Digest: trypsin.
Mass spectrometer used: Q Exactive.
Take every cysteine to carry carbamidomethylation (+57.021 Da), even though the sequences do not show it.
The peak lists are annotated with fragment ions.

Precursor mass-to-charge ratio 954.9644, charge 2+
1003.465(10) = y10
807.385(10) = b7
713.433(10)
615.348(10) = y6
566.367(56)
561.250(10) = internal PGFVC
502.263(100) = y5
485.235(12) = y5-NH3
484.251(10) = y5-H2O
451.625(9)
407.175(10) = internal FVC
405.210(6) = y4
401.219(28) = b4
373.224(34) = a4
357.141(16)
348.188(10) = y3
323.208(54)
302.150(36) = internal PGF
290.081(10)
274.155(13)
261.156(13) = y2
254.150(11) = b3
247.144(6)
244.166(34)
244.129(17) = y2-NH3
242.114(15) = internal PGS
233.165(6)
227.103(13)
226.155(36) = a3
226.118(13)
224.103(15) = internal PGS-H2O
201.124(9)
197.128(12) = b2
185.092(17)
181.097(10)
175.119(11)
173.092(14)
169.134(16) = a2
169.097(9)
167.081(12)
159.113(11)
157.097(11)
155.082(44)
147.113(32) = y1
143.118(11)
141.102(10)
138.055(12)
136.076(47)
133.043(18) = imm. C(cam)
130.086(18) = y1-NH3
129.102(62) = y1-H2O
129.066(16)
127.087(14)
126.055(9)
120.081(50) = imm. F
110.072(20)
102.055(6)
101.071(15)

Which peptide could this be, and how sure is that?
VPGFVCFVSADDIPGSNK, 99%

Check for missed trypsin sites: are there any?
Count: 0.